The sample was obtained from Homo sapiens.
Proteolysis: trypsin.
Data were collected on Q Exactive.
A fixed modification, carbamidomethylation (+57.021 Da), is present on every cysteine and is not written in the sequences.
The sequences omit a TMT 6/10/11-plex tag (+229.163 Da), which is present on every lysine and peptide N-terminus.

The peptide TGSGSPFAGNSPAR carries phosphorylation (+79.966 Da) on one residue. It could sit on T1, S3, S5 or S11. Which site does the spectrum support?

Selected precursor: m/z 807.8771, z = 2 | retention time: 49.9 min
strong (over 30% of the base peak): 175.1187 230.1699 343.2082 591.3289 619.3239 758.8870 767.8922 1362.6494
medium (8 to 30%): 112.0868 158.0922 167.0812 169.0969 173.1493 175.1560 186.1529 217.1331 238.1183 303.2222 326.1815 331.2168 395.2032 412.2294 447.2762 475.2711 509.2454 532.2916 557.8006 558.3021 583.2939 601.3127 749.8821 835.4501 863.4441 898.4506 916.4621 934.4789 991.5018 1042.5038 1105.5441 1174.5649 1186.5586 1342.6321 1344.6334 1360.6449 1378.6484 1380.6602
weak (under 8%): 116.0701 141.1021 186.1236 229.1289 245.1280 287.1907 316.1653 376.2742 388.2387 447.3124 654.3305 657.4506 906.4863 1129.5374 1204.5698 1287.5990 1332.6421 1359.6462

Supporting ion data: b5 at 619.3239, b7 at 863.4441 and b10 at 1105.5441. Fit: S11, not S5. What is seen for b4 at 532.2916, b5 at 619.3239 and b7 at 863.4441 fits S11 and does not fit S3. Take b4 at 532.2916, b5 at 619.3239 and b7 at 863.4441: this evidence fits S11 and not T1. Answer: S11 (TGSGSPFAGNS[Phospho]PAR).

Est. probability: 99%
Ion assignments: {"112.0868": "immonium R-17", "141.1021": "internal PA-28", "158.0922": "y1-17", "169.0969": "internal PA", "175.1187": "y1", "217.1331": "internal PF-28", "229.1289": "y2-17", "230.1699": "tag ion", "245.1280": "internal PF", "303.2222": "a1", "316.1653": "internal PFA", "326.1815": "y3-17", "331.2168": "b1", "343.2082": "y3", "388.2387": "b2", "412.2294": "y4-98", "447.2762": "a3", "475.2711": "b3", "532.2916": "b4", "583.2939": "y6-98", "591.3289": "a5", "601.3127": "b5-18", "619.3239": "b5", "654.3305": "y7-98", "758.8870": "precursor-98(2+)", "835.4501": "a7", "863.4441": "b7", "898.4506": "y9-98", "906.4863": "a8", "916.4621": "b8-18", "934.4789": "b8", "991.5018": "b9", "1042.5038": "y11-98", "1105.5441": "b10", "1129.5374": "y12-98", "1174.5649": "b11-98", "1186.5586": "y13-98"}